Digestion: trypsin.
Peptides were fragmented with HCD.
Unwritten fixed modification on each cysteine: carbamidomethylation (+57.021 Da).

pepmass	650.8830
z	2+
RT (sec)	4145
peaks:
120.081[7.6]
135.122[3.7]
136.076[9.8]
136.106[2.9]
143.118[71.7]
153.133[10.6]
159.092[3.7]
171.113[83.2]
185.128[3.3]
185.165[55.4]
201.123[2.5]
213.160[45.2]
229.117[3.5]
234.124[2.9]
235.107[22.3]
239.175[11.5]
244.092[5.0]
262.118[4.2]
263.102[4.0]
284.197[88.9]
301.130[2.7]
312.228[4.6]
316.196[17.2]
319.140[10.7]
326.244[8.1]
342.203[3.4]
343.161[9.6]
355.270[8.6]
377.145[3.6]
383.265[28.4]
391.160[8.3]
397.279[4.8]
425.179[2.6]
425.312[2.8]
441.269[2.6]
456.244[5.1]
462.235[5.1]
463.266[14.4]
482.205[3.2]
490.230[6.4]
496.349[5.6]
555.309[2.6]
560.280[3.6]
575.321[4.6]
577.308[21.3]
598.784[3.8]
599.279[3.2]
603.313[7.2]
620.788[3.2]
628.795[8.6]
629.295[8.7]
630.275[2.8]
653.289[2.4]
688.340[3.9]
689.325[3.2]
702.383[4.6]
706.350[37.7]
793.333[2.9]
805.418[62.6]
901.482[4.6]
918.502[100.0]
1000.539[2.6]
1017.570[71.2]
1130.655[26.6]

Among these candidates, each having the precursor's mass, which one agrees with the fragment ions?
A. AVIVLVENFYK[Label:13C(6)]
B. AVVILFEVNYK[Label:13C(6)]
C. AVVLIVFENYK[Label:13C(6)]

The answer is AVIVLVENFYK[Label:13C(6)], option A. Looking at matched b and y ions, we get 13 for A, 8 for B and 9 for C.

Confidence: 99%
Matched peaks:
imm(F)	120.081
y_1-H2O	135.122
imm(Y)	136.076
y_1-NH3	136.106
a_2	143.118
y_1	153.133
b_2	171.113
internal VI-CO	185.165
internal VE-CO	201.123
internal VI	213.160
internal VE	229.117
internal NF-CO	234.124
internal EN	244.092
internal NF	262.118
b_3	284.197
internal VIV	312.228
y_2	316.196
internal IVL	326.244
internal LVE	342.203
internal VEN	343.161
a_4	355.270
b_4	383.265
internal ENF	391.160
internal NFY	425.179
internal VIVL	425.312
internal VLVE	441.269
internal LVEN	456.244
y_3	463.266
internal VENF	490.230
b_5	496.349
y_4-NH3	560.280
y_4	577.308
y_5-H2O	688.340
y_5-NH3	689.325
y_5	706.350
y_6	805.418
y_7-NH3	901.482
y_7	918.502
y_8-NH3	1000.539
y_8	1017.570
y_9	1130.655